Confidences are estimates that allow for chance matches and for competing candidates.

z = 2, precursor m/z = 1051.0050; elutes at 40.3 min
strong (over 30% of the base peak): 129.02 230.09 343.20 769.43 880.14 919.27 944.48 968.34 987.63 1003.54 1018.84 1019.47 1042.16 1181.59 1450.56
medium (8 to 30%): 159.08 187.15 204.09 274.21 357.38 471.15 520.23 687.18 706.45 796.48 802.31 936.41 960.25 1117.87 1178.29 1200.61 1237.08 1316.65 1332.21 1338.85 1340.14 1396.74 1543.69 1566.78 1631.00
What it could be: {"TQLQSFSQYVENRPEM[Oxidation]K": 0.99}
Mods: oxidation on M16
Elemental formula: C90H141N25O31S
Error: +0.4 ppm
Bond coverage: 8 of 16
Protein's organism: Mus musculus
Observed mass: 2099.995 Da
Order taken from the database: T1-Q2, S7-Q8, Y9-V10, E11-R13, P14-K17
Ions assigned: 129.02 -> y1-H2O, 230.09 -> b2, 343.20 -> b3, 471.15 -> b4, 520.23 -> y4, 880.14 -> y14^2+, 919.27 -> y7, 936.41 -> y15^2+, 1042.16 -> prec-H2O^2+, 1181.59 -> y9, 1396.74 -> y11, 1543.69 -> y12

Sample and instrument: This sample is of Mus musculus origin. Conditions of this sample: strain: Swiss; material: brain synaptic membrane fraction; time: postnatal day 15; extract: co-immunoprecipitation, on-bead tryptic digest. Enzymatic digestion was performed using trypsin. Mass spectrometer Orbitrap Fusion, fragmentation HCD. Expect fragment mass errors of up to 0.5 m/z.